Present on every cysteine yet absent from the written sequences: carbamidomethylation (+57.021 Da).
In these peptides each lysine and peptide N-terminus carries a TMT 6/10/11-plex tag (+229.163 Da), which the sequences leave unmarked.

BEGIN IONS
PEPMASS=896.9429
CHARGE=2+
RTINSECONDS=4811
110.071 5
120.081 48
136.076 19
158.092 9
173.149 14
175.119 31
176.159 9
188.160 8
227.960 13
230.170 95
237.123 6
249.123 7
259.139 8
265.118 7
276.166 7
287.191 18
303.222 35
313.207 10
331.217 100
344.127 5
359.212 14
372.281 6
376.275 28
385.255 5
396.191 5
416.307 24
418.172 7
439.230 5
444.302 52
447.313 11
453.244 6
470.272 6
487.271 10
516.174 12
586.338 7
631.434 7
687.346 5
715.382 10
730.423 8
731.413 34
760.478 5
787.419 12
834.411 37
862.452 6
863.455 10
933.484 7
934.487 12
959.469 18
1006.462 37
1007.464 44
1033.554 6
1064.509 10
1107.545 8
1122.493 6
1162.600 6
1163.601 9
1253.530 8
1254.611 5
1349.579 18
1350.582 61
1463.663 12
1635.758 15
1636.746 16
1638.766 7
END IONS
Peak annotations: 175.119 y1, 276.166 y2, 439.230 y3, 687.346 y5, 834.411 y6, 1006.462 y8, 1349.579 y11, 331.217 b1, 444.302 b2, 787.419 b5, 959.469 b7, 158.092 y1-NH3, 259.139 y2-NH3, 303.222 a1, 416.307 a2, 237.123 internal TY-CO, 249.123 internal FT, 265.118 internal TY, 344.127 internal PMD, 396.191 internal FFT, 516.174 internal PMDGD, 120.081 imm F, 136.076 imm Y, 230.170 whole tag, 1007.464 y8 isotope
ID: TIPMDGDFFTYTR
Est. probability: 0.99
Close rivals: n/a
Modified residues: only the fixed ones
Formula: C79[13C]4H122N17[15N]O24S
Calculated monoisotopic mass: 1791.8705 Da
Mass error: +0.4 ppm
Share of listed intensity explained: 59%
Bonds covered: 8 of 12
Neutral mass: 1791.871 Da

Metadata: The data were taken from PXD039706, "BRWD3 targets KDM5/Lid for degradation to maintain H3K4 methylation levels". Source species: Drosophila melanogaster. Sample details: material: embryos; time: 18-24 h after egg laying; extract: anti-HA immunoprecipitation; mixed conditions: BRWD3-HA IP and Oregon-R control IP, 3 replicates each. Protein cleavage by trypsin. Instrument: Orbitrap Fusion; fragmentation: HCD.